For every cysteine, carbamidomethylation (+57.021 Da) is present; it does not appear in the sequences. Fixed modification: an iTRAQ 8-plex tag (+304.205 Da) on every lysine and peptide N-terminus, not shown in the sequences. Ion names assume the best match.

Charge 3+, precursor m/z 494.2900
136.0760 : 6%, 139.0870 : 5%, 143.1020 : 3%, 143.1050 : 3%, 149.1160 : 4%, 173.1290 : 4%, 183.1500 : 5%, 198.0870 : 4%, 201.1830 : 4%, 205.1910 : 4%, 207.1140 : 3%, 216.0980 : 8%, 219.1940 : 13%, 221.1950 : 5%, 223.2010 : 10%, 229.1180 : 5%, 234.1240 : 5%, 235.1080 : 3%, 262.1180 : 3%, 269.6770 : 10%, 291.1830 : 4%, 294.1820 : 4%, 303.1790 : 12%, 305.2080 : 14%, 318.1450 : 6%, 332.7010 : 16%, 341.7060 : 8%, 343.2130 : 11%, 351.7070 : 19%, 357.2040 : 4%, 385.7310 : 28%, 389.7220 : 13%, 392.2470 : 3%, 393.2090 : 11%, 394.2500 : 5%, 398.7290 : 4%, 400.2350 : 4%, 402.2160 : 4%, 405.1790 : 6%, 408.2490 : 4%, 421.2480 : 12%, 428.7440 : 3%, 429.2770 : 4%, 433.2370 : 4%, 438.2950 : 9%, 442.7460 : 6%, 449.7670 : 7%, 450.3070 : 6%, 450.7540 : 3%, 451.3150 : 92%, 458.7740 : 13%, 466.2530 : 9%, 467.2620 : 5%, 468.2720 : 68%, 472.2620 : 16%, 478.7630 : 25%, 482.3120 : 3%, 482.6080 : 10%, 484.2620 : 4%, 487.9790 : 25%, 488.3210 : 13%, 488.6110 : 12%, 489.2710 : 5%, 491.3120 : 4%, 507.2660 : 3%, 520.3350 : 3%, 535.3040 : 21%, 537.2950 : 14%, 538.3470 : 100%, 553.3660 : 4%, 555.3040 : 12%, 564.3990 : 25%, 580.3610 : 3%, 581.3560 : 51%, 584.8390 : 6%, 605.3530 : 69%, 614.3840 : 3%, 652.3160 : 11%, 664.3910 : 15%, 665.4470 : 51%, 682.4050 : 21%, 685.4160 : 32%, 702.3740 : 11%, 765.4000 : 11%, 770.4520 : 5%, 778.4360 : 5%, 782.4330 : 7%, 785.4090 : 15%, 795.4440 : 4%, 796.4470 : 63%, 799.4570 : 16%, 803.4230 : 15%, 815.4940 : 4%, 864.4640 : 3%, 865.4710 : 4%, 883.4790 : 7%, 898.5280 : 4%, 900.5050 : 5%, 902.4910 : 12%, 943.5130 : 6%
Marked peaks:
* 451.3150 = y1
* 538.3470 = y2
* 269.6770 = y2²⁺
* 685.4160 = y3
* 343.2130 = y3²⁺
* 799.4570 = y4
* 400.2350 = y4²⁺
* 900.5050 = y5
* 450.7540 = y5²⁺
* 468.2720 = b1
* 581.3560 = b2
* 682.4050 = b3
* 796.4470 = b4
* 943.5130 = b5
* 520.3350 = y2-H2O
* 782.4330 = y4-NH3
* 883.4790 = y5-NH3
* 664.3910 = b3-H2O
* 778.4360 = b4-H2O
* 553.3660 = a2
* 488.6110 = parent-NH3³⁺
* 198.0870 = TN-H2O internal
* 216.0980 = TN internal
* 234.1240 = NF-CO internal
* 235.1080 = FS internal
* 262.1180 = NF internal
* 136.0760 = imm(Y)
Putative peptide: YITNFSK
Match confidence: firm
Next best: none close
Modifications: only the fixed ones
Precursor mass error: -4.4 ppm
Explained intensity: 44%
Bond coverage: 6 of 6
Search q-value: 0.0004
Source protein: Small ribosomal subunit protein bS6c (rps6, A0T0L0)
Neutral mass: 1479.848 Da

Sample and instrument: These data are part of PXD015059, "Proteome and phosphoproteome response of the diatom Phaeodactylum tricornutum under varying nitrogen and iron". Sample source (organism): Phaeodactylum tricornutum. The sample: material: cells. Proteins were digested with trypsin. Instrument of acquisition: LTQ Orbitrap Velos.